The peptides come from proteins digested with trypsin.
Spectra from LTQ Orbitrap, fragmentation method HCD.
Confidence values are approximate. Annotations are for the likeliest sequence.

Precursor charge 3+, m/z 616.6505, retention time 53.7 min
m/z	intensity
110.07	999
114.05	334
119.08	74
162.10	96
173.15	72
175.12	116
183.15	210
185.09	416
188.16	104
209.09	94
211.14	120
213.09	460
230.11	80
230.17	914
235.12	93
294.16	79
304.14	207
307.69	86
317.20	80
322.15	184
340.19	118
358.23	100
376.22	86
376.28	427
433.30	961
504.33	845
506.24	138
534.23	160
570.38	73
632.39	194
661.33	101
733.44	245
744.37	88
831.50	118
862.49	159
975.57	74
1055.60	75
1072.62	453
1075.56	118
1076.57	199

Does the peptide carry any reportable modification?
Yes. To report: acetylation on the N-terminus and a TMT 6/10/11-plex tag on K15.

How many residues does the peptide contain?
It has 15 residues.

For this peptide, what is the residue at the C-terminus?
The residue is lysine (K).

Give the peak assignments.
110.07 Imm-H; 433.30 y2+; 230.17 whole tag; 504.33 y3+; 213.09 internal PD; 1072.62 y8+; 376.28 y1+; 185.09 internal PS; 114.05 b1+; 733.44 y5+; 183.15 internal PL-CO; 304.14 internal PSH-H2O; 632.39 y4+; 322.15 internal PSH; 534.23 internal PDPSH; 862.49 y6+; 211.14 internal PL; 340.19 internal PLE; 661.33 internal PSHPLE; 235.12 internal HP; 230.11 internal TQ; 1055.60 y8-NH3+; 975.57 y7+

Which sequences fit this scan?
(ac)-AEPDPSHPLETQAGK(tmt) (very high, 99%)

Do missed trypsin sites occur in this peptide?
No missed sites.

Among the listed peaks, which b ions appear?
b1.

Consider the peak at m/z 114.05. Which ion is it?
m/z 114.05 = b1+; the first residue (A), charge 1+.